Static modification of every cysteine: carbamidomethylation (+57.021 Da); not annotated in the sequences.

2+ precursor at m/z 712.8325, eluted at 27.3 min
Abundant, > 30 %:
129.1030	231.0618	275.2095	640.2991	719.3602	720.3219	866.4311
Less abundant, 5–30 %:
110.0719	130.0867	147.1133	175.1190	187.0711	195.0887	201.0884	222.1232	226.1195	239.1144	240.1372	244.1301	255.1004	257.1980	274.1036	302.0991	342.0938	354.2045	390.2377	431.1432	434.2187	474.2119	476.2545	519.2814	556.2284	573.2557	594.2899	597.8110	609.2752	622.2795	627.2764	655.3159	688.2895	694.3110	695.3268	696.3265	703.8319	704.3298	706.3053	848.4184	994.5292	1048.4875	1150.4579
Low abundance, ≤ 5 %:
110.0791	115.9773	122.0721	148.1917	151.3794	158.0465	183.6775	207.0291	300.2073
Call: N[Deamidated]DAEKFAEEDKK - confident
Error: +2.6 ppm
Matched intensity: 61%
Organism: Homo sapiens
Neutral mass: 1423.650 Da
Residues whose order the peaks leave open: A7-E8
Ion assignments: 129.1030 y1-H2O; 130.0867 y1-NH3; 147.1133 y1; 187.0711 internal DA; 201.0884 internal AE; 231.0618 b2; 244.1301 internal DK; 257.1980 y2-H2O; 274.1036 a3; 275.2095 y2; 302.0991 b3; 390.2377 y3; 431.1432 b4; 476.2545 internal AEKF; 519.2814 y4; 597.8110 y10^2+; 655.3159 y11^2+; 688.2895 b6-H2O; 703.8319 prec-H2O^2+; 704.3298 prec-NH3^2+; 706.3053 b6; 719.3602 y6; 848.4184 y7-H2O; 866.4311 y7; 994.5292 y8; 1150.4579 b10

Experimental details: The sample analysed here came from Homo sapiens. Fragment ions were generated by HCD.